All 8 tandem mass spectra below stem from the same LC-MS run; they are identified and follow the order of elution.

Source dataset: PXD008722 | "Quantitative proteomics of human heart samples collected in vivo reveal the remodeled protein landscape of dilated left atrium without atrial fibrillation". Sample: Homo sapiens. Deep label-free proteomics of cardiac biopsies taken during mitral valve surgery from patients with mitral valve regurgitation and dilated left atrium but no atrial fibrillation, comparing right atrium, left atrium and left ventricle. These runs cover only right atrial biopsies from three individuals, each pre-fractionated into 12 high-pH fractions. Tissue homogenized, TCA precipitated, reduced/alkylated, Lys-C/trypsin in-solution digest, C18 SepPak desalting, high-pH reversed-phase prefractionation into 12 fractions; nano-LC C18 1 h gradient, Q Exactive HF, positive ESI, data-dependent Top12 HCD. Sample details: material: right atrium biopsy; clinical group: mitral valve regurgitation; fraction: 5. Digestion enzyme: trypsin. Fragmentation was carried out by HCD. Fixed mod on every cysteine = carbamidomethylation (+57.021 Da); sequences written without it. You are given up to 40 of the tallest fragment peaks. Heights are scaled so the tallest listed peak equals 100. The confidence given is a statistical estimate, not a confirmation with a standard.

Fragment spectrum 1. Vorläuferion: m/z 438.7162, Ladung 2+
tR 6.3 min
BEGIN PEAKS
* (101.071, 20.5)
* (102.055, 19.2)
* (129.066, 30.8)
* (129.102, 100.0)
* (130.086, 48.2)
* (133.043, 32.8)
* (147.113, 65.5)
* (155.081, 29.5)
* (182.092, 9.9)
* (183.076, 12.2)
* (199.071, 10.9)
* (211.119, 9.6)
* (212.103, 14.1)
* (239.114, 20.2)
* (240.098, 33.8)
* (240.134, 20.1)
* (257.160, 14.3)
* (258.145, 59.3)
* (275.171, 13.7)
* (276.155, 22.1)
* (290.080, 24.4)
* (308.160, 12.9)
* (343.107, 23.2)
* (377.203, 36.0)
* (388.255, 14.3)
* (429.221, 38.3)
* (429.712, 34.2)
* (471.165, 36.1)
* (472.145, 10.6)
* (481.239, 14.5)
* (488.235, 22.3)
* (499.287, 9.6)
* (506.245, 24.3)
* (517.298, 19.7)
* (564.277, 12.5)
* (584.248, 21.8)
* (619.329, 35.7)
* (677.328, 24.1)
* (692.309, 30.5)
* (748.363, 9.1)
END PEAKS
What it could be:
* QACEIQK	0.99
PTMs: only the fixed ones
Precursor mass error: +0.8 ppm
Taxon: Homo sapiens
Ions assigned:
BEGIN PEAKS
* (101.071, 20.5) (a1)
* (102.055, 19.2) (E immonium)
* (129.066, 30.8) (unknown)
* (129.102, 100.0) (y1-H2O)
* (130.086, 48.2) (y1-NH3)
* (133.043, 32.8) (C(cam) immonium)
* (147.113, 65.5) (y1)
* (155.081, 29.5) (unknown)
* (182.092, 9.9) (b2-H2O)
* (183.076, 12.2) (b2-NH3)
* (199.071, 10.9) (unknown)
* (211.119, 9.6) (unknown)
* (212.103, 14.1) (unknown)
* (239.114, 20.2) (unknown)
* (240.098, 33.8) (unknown)
* (240.134, 20.1) (unknown)
* (257.160, 14.3) (y2-H2O)
* (258.145, 59.3) (y2-NH3)
* (275.171, 13.7) (y2)
* (276.155, 22.1) (unknown)
* (290.080, 24.4) (int. CE)
* (308.160, 12.9) (unknown)
* (343.107, 23.2) (b3-NH3)
* (377.203, 36.0) (unknown)
* (388.255, 14.3) (y3)
* (429.221, 38.3) (unknown)
* (429.712, 34.2) (parent-H2O 2+)
* (471.165, 36.1) (b4-H2O)
* (472.145, 10.6) (b4-NH3)
* (481.239, 14.5) (unknown)
* (488.235, 22.3) (unknown)
* (499.287, 9.6) (y4-H2O)
* (506.245, 24.3) (unknown)
* (517.298, 19.7) (y4)
* (564.277, 12.5) (unknown)
* (584.248, 21.8) (b5-H2O)
* (619.329, 35.7) (unknown)
* (677.328, 24.1) (y5)
* (692.309, 30.5) (unknown)
* (748.363, 9.1) (y6)
END PEAKS

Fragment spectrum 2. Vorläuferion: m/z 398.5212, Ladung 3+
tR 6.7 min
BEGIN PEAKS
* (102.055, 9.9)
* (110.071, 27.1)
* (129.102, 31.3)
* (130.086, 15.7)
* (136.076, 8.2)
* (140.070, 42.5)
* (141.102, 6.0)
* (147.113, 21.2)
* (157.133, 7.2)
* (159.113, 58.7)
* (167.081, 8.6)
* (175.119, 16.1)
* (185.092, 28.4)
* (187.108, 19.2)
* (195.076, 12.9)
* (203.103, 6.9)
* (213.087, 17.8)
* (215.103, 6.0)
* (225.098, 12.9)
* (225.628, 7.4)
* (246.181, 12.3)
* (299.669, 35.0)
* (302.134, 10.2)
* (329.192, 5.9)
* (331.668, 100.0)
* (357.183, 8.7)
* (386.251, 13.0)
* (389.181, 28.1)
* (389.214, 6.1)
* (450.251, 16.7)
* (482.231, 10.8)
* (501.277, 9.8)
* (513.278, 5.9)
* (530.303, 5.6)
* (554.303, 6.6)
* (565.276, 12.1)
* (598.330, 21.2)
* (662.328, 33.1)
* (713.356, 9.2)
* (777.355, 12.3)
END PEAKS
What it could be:
* ETSVDPDM[+15.9949]RK	0.99
PTMs: oxidation on M8
Precursor mass error: +2.0 ppm
Taxon: Homo sapiens
Ions assigned:
BEGIN PEAKS
* (102.055, 9.9) (a1)
* (110.071, 27.1) (unknown)
* (129.102, 31.3) (y1-H2O)
* (130.086, 15.7) (y1-NH3)
* (136.076, 8.2) (unknown)
* (140.070, 42.5) (unknown)
* (141.102, 6.0) (unknown)
* (147.113, 21.2) (y1)
* (157.133, 7.2) (unknown)
* (159.113, 58.7) (int. SV-CO)
* (167.081, 8.6) (unknown)
* (175.119, 16.1) (unknown)
* (185.092, 28.4) (unknown)
* (187.108, 19.2) (int. SV)
* (195.076, 12.9) (unknown)
* (203.103, 6.9) (a2)
* (213.087, 17.8) (b2-H2O)
* (215.103, 6.0) (int. VD)
* (225.098, 12.9) (unknown)
* (225.628, 7.4) (y3 2+)
* (246.181, 12.3) (unknown)
* (299.669, 35.0) (y5-CH4SO 2+)
* (302.134, 10.2) (int. SVD)
* (329.192, 5.9) (unknown)
* (331.668, 100.0) (y5 2+)
* (357.183, 8.7) (y6-CH4SO 2+)
* (386.251, 13.0) (y3-CH4SO)
* (389.181, 28.1) (y6 2+)
* (389.214, 6.1) (unknown)
* (450.251, 16.7) (y3)
* (482.231, 10.8) (y8 2+)
* (501.277, 9.8) (y4-CH4SO)
* (513.278, 5.9) (unknown)
* (530.303, 5.6) (unknown)
* (554.303, 6.6) (unknown)
* (565.276, 12.1) (y4)
* (598.330, 21.2) (y5-CH4SO)
* (662.328, 33.1) (y5)
* (713.356, 9.2) (y6-CH4SO)
* (777.355, 12.3) (y6)
END PEAKS

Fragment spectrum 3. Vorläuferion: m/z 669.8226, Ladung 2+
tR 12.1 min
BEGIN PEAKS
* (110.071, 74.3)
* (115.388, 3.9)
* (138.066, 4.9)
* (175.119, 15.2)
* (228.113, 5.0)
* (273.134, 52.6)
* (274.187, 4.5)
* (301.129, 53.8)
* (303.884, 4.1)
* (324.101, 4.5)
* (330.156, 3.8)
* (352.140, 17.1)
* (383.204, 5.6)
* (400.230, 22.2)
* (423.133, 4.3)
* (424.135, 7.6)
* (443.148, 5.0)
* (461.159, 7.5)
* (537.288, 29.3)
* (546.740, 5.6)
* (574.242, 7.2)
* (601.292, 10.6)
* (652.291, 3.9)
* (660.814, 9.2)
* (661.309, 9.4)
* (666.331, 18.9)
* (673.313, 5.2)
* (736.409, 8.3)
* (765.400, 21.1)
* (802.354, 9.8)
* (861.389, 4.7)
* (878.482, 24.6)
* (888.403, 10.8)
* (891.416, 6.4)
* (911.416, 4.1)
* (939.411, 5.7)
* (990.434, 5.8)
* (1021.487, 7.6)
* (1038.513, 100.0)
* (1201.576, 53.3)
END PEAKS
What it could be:
* HYCLVEHPQR	0.99
PTMs: only the fixed ones
Precursor mass error: +0.6 ppm
Taxon: Homo sapiens
Ions assigned:
BEGIN PEAKS
* (110.071, 74.3) (H immonium)
* (115.388, 3.9) (unknown)
* (138.066, 4.9) (unknown)
* (175.119, 15.2) (y1)
* (228.113, 5.0) (unknown)
* (273.134, 52.6) (a2)
* (274.187, 4.5) (unknown)
* (301.129, 53.8) (b2)
* (303.884, 4.1) (unknown)
* (324.101, 4.5) (int. YC)
* (330.156, 3.8) (unknown)
* (352.140, 17.1) (unknown)
* (383.204, 5.6) (y6 2+)
* (400.230, 22.2) (y3)
* (423.133, 4.3) (unknown)
* (424.135, 7.6) (unknown)
* (443.148, 5.0) (b3-H2O)
* (461.159, 7.5) (b3)
* (537.288, 29.3) (y4)
* (546.740, 5.6) (unknown)
* (574.242, 7.2) (b4)
* (601.292, 10.6) (y9 2+)
* (652.291, 3.9) (unknown)
* (660.814, 9.2) (parent-H2O 2+)
* (661.309, 9.4) (parent-NH3 2+)
* (666.331, 18.9) (y5)
* (673.313, 5.2) (b5)
* (736.409, 8.3) (unknown)
* (765.400, 21.1) (y6)
* (802.354, 9.8) (b6)
* (861.389, 4.7) (unknown)
* (878.482, 24.6) (y7)
* (888.403, 10.8) (unknown)
* (891.416, 6.4) (unknown)
* (911.416, 4.1) (a7)
* (939.411, 5.7) (b7)
* (990.434, 5.8) (unknown)
* (1021.487, 7.6) (y8-NH3)
* (1038.513, 100.0) (y8)
* (1201.576, 53.3) (y9)
END PEAKS

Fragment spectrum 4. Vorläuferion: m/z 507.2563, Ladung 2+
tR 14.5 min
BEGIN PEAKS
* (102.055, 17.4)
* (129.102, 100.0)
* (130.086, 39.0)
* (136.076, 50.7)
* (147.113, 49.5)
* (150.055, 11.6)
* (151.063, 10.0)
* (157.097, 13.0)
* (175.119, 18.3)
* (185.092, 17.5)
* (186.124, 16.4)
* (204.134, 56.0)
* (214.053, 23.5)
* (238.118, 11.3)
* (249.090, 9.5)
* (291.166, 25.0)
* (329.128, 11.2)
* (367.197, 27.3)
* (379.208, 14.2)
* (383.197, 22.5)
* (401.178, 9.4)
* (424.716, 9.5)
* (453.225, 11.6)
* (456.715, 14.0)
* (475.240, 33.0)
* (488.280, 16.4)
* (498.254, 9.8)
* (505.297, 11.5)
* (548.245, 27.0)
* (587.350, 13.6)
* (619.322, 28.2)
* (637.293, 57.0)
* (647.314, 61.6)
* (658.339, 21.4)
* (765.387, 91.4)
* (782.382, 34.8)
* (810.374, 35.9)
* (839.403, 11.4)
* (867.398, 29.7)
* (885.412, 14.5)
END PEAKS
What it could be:
* ERDFVYGK	0.99
PTMs: none
Precursor mass error: +0.2 ppm
Taxon: Homo sapiens
Ions assigned:
BEGIN PEAKS
* (102.055, 17.4) (a1)
* (129.102, 100.0) (y1-H2O)
* (130.086, 39.0) (y1-NH3)
* (136.076, 50.7) (Y immonium)
* (147.113, 49.5) (y1)
* (150.055, 11.6) (unknown)
* (151.063, 10.0) (unknown)
* (157.097, 13.0) (unknown)
* (175.119, 18.3) (unknown)
* (185.092, 17.5) (unknown)
* (186.124, 16.4) (y2-H2O)
* (204.134, 56.0) (y2)
* (214.053, 23.5) (unknown)
* (238.118, 11.3) (unknown)
* (249.090, 9.5) (unknown)
* (291.166, 25.0) (unknown)
* (329.128, 11.2) (unknown)
* (367.197, 27.3) (y3)
* (379.208, 14.2) (unknown)
* (383.197, 22.5) (unknown)
* (401.178, 9.4) (b3)
* (424.716, 9.5) (unknown)
* (453.225, 11.6) (unknown)
* (456.715, 14.0) (unknown)
* (475.240, 33.0) (unknown)
* (488.280, 16.4) (unknown)
* (498.254, 9.8) (parent-H2O 2+)
* (505.297, 11.5) (unknown)
* (548.245, 27.0) (b4)
* (587.350, 13.6) (unknown)
* (619.322, 28.2) (a5)
* (637.293, 57.0) (unknown)
* (647.314, 61.6) (b5)
* (658.339, 21.4) (unknown)
* (765.387, 91.4) (unknown)
* (782.382, 34.8) (a6)
* (810.374, 35.9) (b6)
* (839.403, 11.4) (a7)
* (867.398, 29.7) (b7)
* (885.412, 14.5) (unknown)
END PEAKS

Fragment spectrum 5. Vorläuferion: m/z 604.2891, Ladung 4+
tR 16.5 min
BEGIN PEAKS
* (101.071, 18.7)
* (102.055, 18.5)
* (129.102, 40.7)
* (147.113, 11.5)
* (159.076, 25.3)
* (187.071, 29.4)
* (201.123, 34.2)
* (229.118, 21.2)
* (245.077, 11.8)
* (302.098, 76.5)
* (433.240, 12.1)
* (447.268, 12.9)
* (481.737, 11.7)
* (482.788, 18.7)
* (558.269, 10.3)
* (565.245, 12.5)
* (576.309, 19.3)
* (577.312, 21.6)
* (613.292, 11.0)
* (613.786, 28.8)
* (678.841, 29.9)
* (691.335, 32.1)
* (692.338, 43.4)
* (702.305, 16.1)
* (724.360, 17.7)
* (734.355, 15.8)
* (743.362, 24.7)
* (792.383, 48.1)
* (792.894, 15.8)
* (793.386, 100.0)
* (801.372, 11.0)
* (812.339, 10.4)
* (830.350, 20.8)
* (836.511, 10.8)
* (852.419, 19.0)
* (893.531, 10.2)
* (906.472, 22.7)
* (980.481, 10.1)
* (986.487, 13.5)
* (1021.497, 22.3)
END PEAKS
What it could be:
* EKEDAQEVELQEGKVHSESDK	0.90
PTMs: none
Precursor mass error: +1.2 ppm
Taxon: Homo sapiens
Ions assigned:
BEGIN PEAKS
* (101.071, 18.7) (Q immonium)
* (102.055, 18.5) (a1)
* (129.102, 40.7) (y1-H2O)
* (147.113, 11.5) (y1)
* (159.076, 25.3) (unknown)
* (187.071, 29.4) (unknown)
* (201.123, 34.2) (unknown)
* (229.118, 21.2) (unknown)
* (245.077, 11.8) (unknown)
* (302.098, 76.5) (unknown)
* (433.240, 12.1) (unknown)
* (447.268, 12.9) (unknown)
* (481.737, 11.7) (unknown)
* (482.788, 18.7) (unknown)
* (558.269, 10.3) (y10 2+)
* (565.245, 12.5) (y5)
* (576.309, 19.3) (unknown)
* (577.312, 21.6) (unknown)
* (613.292, 11.0) (y11-H2O 2+)
* (613.786, 28.8) (y11-NH3 2+)
* (678.841, 29.9) (y12 2+)
* (691.335, 32.1) (unknown)
* (692.338, 43.4) (unknown)
* (702.305, 16.1) (y6)
* (724.360, 17.7) (unknown)
* (734.355, 15.8) (y13-H2O 2+)
* (743.362, 24.7) (y13 2+)
* (792.383, 48.1) (unknown)
* (792.894, 15.8) (y14 2+)
* (793.386, 100.0) (unknown)
* (801.372, 11.0) (y7)
* (812.339, 10.4) (b7-H2O)
* (830.350, 20.8) (b7)
* (836.511, 10.8) (unknown)
* (852.419, 19.0) (unknown)
* (893.531, 10.2) (unknown)
* (906.472, 22.7) (unknown)
* (980.481, 10.1) (unknown)
* (986.487, 13.5) (y9)
* (1021.497, 22.3) (unknown)
END PEAKS

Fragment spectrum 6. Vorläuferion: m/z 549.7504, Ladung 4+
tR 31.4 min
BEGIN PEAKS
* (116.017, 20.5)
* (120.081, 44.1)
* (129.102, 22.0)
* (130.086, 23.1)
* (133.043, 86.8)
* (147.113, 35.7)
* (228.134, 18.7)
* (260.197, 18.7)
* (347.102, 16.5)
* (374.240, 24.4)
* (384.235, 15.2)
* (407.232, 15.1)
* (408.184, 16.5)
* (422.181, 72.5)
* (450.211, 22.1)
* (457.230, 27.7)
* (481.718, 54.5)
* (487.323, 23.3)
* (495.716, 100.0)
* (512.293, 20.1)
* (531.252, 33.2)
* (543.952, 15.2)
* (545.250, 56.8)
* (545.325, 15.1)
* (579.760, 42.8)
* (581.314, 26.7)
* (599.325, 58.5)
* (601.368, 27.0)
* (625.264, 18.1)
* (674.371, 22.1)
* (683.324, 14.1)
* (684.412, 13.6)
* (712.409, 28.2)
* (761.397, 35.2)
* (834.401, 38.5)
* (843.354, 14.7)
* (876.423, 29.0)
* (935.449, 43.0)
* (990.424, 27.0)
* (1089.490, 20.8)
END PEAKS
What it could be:
* YRHPECFVCADCNLNLK	0.99
PTMs: only the fixed ones
Precursor mass error: +0.7 ppm
Taxon: Homo sapiens
Ions assigned:
BEGIN PEAKS
* (116.017, 20.5) (unknown)
* (120.081, 44.1) (F immonium)
* (129.102, 22.0) (y1-H2O)
* (130.086, 23.1) (y1-NH3)
* (133.043, 86.8) (C(cam) immonium)
* (147.113, 35.7) (y1)
* (228.134, 18.7) (int. NL)
* (260.197, 18.7) (y2)
* (347.102, 16.5) (int. CAD)
* (374.240, 24.4) (y3)
* (384.235, 15.2) (unknown)
* (407.232, 15.1) (unknown)
* (408.184, 16.5) (unknown)
* (422.181, 72.5) (b6 2+)
* (450.211, 22.1) (unknown)
* (457.230, 27.7) (b3)
* (481.718, 54.5) (unknown)
* (487.323, 23.3) (y4)
* (495.716, 100.0) (b7 2+)
* (512.293, 20.1) (unknown)
* (531.252, 33.2) (unknown)
* (543.952, 15.2) (unknown)
* (545.250, 56.8) (b8 2+)
* (545.325, 15.1) (unknown)
* (579.760, 42.8) (unknown)
* (581.314, 26.7) (unknown)
* (599.325, 58.5) (unknown)
* (601.368, 27.0) (y5)
* (625.264, 18.1) (b9 2+)
* (674.371, 22.1) (unknown)
* (683.324, 14.1) (b5)
* (684.412, 13.6) (unknown)
* (712.409, 28.2) (unknown)
* (761.397, 35.2) (y6)
* (834.401, 38.5) (unknown)
* (843.354, 14.7) (b6)
* (876.423, 29.0) (y7)
* (935.449, 43.0) (unknown)
* (990.424, 27.0) (b7)
* (1089.490, 20.8) (b8)
END PEAKS

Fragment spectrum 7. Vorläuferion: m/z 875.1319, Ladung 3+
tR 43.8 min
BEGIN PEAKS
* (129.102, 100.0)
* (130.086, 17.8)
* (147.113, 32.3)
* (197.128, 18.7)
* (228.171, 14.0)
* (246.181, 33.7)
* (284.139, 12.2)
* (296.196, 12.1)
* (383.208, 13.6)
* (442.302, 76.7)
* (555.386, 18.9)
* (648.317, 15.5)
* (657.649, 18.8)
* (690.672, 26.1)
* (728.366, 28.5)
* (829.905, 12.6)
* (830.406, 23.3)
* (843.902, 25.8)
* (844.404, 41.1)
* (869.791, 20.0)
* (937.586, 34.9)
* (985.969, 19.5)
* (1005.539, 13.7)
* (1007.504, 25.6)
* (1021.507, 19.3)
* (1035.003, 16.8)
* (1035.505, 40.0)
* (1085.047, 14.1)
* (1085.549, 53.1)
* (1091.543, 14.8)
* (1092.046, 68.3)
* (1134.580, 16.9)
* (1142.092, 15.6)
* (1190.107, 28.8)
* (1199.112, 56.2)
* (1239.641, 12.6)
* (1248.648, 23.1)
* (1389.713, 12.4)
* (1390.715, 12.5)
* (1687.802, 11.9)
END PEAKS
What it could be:
* KVNLGVGAYRTDDCHPWVLPVVK	0.90
PTMs: only the fixed ones
Precursor mass error: -0.1 ppm
Taxon: Homo sapiens
Ions assigned:
BEGIN PEAKS
* (129.102, 100.0) (y1-H2O)
* (130.086, 17.8) (y1-NH3)
* (147.113, 32.3) (y1)
* (197.128, 18.7) (unknown)
* (228.171, 14.0) (b2)
* (246.181, 33.7) (y2)
* (284.139, 12.2) (unknown)
* (296.196, 12.1) (int. PVV)
* (383.208, 13.6) (int. PWV)
* (442.302, 76.7) (y4)
* (555.386, 18.9) (y5)
* (648.317, 15.5) (unknown)
* (657.649, 18.8) (unknown)
* (690.672, 26.1) (unknown)
* (728.366, 28.5) (unknown)
* (829.905, 12.6) (unknown)
* (830.406, 23.3) (unknown)
* (843.902, 25.8) (b15 2+)
* (844.404, 41.1) (b15 2+ isotope)
* (869.791, 20.0) (unknown)
* (937.586, 34.9) (y8)
* (985.969, 19.5) (unknown)
* (1005.539, 13.7) (unknown)
* (1007.504, 25.6) (unknown)
* (1021.507, 19.3) (unknown)
* (1035.003, 16.8) (b18 2+)
* (1035.505, 40.0) (b18 2+ isotope)
* (1085.047, 14.1) (y19 2+)
* (1085.549, 53.1) (unknown)
* (1091.543, 14.8) (b19 2+)
* (1092.046, 68.3) (unknown)
* (1134.580, 16.9) (unknown)
* (1142.092, 15.6) (unknown)
* (1190.107, 28.8) (y21-NH3 2+)
* (1199.112, 56.2) (unknown)
* (1239.641, 12.6) (y22-NH3 2+)
* (1248.648, 23.1) (unknown)
* (1389.713, 12.4) (b13)
* (1390.715, 12.5) (b13 isotope)
* (1687.802, 11.9) (unknown)
END PEAKS

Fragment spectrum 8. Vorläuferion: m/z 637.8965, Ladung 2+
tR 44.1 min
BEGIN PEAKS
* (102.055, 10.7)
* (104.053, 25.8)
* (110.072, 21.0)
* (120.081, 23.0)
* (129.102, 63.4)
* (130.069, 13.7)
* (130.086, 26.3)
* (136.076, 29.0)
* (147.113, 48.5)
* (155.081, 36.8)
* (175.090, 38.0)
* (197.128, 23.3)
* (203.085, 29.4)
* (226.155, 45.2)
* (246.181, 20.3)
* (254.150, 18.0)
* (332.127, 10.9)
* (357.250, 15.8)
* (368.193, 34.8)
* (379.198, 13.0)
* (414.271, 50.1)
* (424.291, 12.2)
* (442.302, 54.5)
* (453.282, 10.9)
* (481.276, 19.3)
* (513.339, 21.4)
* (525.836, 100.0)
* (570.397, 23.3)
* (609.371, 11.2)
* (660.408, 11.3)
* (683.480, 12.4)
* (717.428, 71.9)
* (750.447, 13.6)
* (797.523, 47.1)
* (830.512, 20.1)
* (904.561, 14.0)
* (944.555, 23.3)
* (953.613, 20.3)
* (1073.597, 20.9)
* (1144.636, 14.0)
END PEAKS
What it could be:
* [-17.0265]-QLPGVNIKPVVK	0.99
PTMs: cyclisation to pyroglutamate on the N-terminus
Precursor mass error: +2.1 ppm
Taxon: Homo sapiens
Ions assigned:
BEGIN PEAKS
* (102.055, 10.7) (unknown)
* (104.053, 25.8) (unknown)
* (110.072, 21.0) (unknown)
* (120.081, 23.0) (unknown)
* (129.102, 63.4) (y1-H2O)
* (130.069, 13.7) (unknown)
* (130.086, 26.3) (y1-NH3)
* (136.076, 29.0) (unknown)
* (147.113, 48.5) (y1)
* (155.081, 36.8) (unknown)
* (175.090, 38.0) (unknown)
* (197.128, 23.3) (a2)
* (203.085, 29.4) (unknown)
* (226.155, 45.2) (unknown)
* (246.181, 20.3) (y2)
* (254.150, 18.0) (int. PGV)
* (332.127, 10.9) (unknown)
* (357.250, 15.8) (unknown)
* (368.193, 34.8) (int. PGVN)
* (379.198, 13.0) (b4)
* (414.271, 50.1) (unknown)
* (424.291, 12.2) (y4-H2O)
* (442.302, 54.5) (y4)
* (453.282, 10.9) (int. NIKP)
* (481.276, 19.3) (int. PGVNI)
* (513.339, 21.4) (unknown)
* (525.836, 100.0) (y10 2+)
* (570.397, 23.3) (y5)
* (609.371, 11.2) (int. PGVNIK)
* (660.408, 11.3) (unknown)
* (683.480, 12.4) (y6)
* (717.428, 71.9) (unknown)
* (750.447, 13.6) (unknown)
* (797.523, 47.1) (y7)
* (830.512, 20.1) (unknown)
* (904.561, 14.0) (unknown)
* (944.555, 23.3) (unknown)
* (953.613, 20.3) (y9)
* (1073.597, 20.9) (unknown)
* (1144.636, 14.0) (unknown)
END PEAKS
Likely co-fragmented peptide: MAENLGFVGPLK (2+), giving b2 203.085; b3 332.127; y3 357.250; y4 414.271; y5 513.339; y6 660.408; y7 717.428; y8 830.512; y9 944.555; y10 1073.597; y11 1144.636